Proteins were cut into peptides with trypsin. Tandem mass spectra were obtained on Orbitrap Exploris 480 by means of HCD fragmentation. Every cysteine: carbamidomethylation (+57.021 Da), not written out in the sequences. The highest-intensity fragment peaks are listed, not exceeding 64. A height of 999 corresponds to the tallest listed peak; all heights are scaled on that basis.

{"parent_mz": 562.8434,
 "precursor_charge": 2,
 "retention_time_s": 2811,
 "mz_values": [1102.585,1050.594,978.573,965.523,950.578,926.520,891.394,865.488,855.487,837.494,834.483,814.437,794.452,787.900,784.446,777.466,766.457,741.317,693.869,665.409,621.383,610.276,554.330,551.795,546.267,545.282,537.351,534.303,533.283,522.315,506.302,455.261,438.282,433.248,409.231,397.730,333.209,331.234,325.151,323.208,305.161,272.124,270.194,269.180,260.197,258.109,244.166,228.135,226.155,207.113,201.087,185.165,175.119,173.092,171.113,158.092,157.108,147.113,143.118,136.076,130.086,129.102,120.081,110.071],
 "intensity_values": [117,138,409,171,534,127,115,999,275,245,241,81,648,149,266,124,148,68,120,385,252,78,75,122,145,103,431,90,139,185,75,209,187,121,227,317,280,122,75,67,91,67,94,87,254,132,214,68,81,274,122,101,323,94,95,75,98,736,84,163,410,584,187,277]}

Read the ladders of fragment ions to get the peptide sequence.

With m/z 562.8434 and charge 2+, the precursor has a neutral mass of 1123.672 Da.

Start at 19.018 (water plus a proton) and follow the y series from the C-terminus:
y1 147.113: +128.095 = K
y2 260.197: +113.084 = L/I
y3 331.234: +71.037 = A
y(n) 855.487: +524.253 = unidentified residues
Delta mass, final y ion to intact peptide (MH+): 269.19 = a gap consistent with L/I + R

In the b series, reading runs from the N-terminus and begins at a proton (1.007):
b2 270.194: +269.187 = a gap consistent with L/I + R
b4 438.282: +168.088 = a gap consistent with A + P
b5 537.351: +99.069 = V
b6 665.409: +128.058 = Q
b7 794.452: +129.043 = E
b8 865.488: +71.036 = A
b9 978.573: +113.085 = L/I
Gap between the last b ion and the whole peptide (MH+, less water): 128.10 = K

Together the steps give <269.187><168.088>VQEALK, with each open stretch written as its mass. Read L as L or I.

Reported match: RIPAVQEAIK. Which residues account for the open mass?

RI weighs 269.185, for the gap of 269.187.
PA weighs 168.090, for the gap of 168.088.
The peptide's calculated mass is 1123.671 Da.

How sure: very strong, 99%
Interpreted peaks: y1 (147.113), y2 (260.197), y3 (331.234), y8 (855.487), b2 (270.194), b4 (438.282), b5 (537.351), b5²⁺ (269.180), b6 (665.409), b6²⁺ (333.209), b7 (794.452), b7²⁺ (397.730), b8 (865.488), b8²⁺ (433.248), b9 (978.573), y1-H2O (129.102), y1-NH3 (130.086), a7 (766.457), a8 (837.494), a9 (950.578), p-NH3²⁺ (554.330), internal AV-CO (143.118), internal AV (171.113), internal EA-CO (173.092), internal EA (201.087), internal VQ (228.135), internal QE (258.109)